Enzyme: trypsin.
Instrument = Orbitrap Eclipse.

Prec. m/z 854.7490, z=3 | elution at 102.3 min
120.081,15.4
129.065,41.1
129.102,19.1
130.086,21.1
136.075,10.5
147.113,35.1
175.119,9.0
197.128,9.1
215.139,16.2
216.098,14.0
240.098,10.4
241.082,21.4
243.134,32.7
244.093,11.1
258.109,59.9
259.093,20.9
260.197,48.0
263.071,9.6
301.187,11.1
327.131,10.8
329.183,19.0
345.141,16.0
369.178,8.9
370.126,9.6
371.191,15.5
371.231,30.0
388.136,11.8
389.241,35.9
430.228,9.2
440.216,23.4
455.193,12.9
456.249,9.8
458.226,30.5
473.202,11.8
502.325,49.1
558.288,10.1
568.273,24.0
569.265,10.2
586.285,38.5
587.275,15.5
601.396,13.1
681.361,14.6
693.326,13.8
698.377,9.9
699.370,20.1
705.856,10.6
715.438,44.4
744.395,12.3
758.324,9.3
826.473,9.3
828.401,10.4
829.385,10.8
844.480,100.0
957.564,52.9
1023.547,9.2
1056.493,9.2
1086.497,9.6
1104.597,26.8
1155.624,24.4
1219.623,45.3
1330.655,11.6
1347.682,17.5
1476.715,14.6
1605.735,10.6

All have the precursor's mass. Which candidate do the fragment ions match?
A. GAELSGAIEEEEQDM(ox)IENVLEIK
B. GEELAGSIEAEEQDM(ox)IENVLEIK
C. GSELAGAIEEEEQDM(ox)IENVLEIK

Selected: A, GAELSGAIEEEEQDM(ox)IENVLEIK. The number of matched b and y ions is 20 for A, 13 for B and 17 for C.

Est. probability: 0.90
Identified fragments: y7 844.480, b3 258.109, y8 957.564, y4 502.325, y2 260.197, y10 1219.623, y6 715.438, b2 129.065, b7 586.285, y3 389.241, y1 147.113, internal EL 243.134, b5 458.226, y3-H2O 371.231, y9 1104.597, y10-CH4SO 1155.624, b7-H2O 568.273, b5-H2O 440.216, internal EE-H2O 241.082, y1-NH3 130.086, internal EE 259.093, b8 699.370, y1-H2O 129.102, internal LSGA 329.183, y11 1347.682, internal EL-CO 215.139, b4 371.191, b8-H2O 681.361, y12 1476.715, internal SGA 216.098, y5 601.396, internal EEE 388.136, y11-NH3 1330.655, internal QD 244.093, b3-H2O 240.098, b9 828.401, a7 558.288, internal IENV 456.249, internal EEE-H2O 370.126, b11 1086.497, internal DM(ox) 263.071, y7-H2O 826.473, a5 430.228